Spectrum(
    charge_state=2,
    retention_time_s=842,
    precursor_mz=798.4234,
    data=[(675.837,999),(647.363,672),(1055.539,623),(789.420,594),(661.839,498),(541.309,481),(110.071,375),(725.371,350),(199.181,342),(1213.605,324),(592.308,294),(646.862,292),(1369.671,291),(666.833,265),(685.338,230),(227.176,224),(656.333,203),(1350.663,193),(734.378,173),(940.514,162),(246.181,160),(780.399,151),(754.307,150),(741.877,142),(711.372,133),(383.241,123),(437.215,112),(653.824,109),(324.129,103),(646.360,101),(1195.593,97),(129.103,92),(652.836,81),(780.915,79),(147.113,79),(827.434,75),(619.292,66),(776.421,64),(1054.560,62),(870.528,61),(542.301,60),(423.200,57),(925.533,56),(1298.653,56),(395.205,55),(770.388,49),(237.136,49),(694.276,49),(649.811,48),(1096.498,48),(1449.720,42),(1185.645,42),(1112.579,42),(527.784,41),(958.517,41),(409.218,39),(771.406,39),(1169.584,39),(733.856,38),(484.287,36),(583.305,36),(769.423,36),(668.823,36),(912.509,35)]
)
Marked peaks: 147.113 y1, 246.181 y2, 383.241 y3, 484.287 y4, 541.309 y5, 656.333 y6, 769.423 y7, 925.533 y8, 1054.560 y9, 527.784 y9(2+), 592.308 y10(2+), 1298.653 y11, 649.811 y11(2+), 1369.671 y12, 685.338 y12(2+), 741.877 y13(2+), 227.176 b2, 827.434 b7, 940.514 b8, 1055.539 b9, 1213.605 b11, 1350.663 b12, 675.837 b12(2+), 1449.720 b13, 725.371 b13(2+), 129.103 y1-H2O, 583.305 y10-H2O(2+), 1195.593 b11-H2O, 666.833 b12-H2O(2+), 199.181 a2, 912.509 a8, 789.420 prec-H2O(2+), 237.136 internal-HV, 395.205 internal-GTHV, 110.071 immonium H
Interpretation: IIADEERLN(deam)GTHVK [0.99]
PTMs: deamidation on N9 | Formula: C68H114N20O24 | Error: +0.5 ppm | Explained intensity: 68% | Protein's organism: Methanococcus maripaludis | Measured neutral mass: 1594.832 Da | Residues whose order the peaks leave open: none

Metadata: Species in the dataset: Nitratidesulfovibrio vulgaris str. Hildenborough and Methanococcus maripaludis S2. Experimental condition: treatment: monoculture; material: whole cells; medium: CCMA medium, anaerobic, 37 °C; time: stationary phase. Proteins were proteolysed with trypsin. The measurements used Orbitrap Exploris 480 as the mass spectrometer and HCD for fragmentation.